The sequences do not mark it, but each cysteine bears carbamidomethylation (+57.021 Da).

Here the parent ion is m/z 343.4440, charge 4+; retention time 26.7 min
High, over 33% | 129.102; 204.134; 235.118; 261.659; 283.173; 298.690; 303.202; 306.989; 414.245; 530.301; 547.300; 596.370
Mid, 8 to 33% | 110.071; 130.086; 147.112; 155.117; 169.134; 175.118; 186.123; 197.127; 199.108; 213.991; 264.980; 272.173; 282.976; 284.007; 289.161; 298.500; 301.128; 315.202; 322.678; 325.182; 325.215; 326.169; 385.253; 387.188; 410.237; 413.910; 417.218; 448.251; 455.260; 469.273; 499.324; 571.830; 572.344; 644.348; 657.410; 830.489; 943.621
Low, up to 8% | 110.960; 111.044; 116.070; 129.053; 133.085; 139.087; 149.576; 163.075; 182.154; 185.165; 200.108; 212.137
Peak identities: y1 at 147.112, y2 at 204.134, y3 at 303.202, y5 at 499.324, y6 at 596.370, y6^2 at 298.690, y8 at 830.489, y11^2 at 571.830, y12^3 at 413.910, y1-H2O at 129.102, y1-NH3 at 130.086, y2-H2O at 186.123, int(PPSK) at 410.237, int(PSKPH) at 547.300, int(PPSKPH) at 644.348, Imm-H at 110.071
Peptide call: MPPSKPHPPVVGK (confidence 99%)
Mods: none; Elemental formula: C63H103N17O15S; Mass error: -5.2 ppm; Explained intensity: 41%; Bonds covered: 8 of 12; From protein: Fibronectin type 3 and ankyrin repeat domains protein 1 (FANK1, Q8TC84); Taxon: Homo sapiens; Neutral mass: 1369.747 Da; Order not fixed by the main ion series: P3-K5, P6-H7, P9-V10

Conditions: Sample species: Homo sapiens. Fragmentation method: HCD.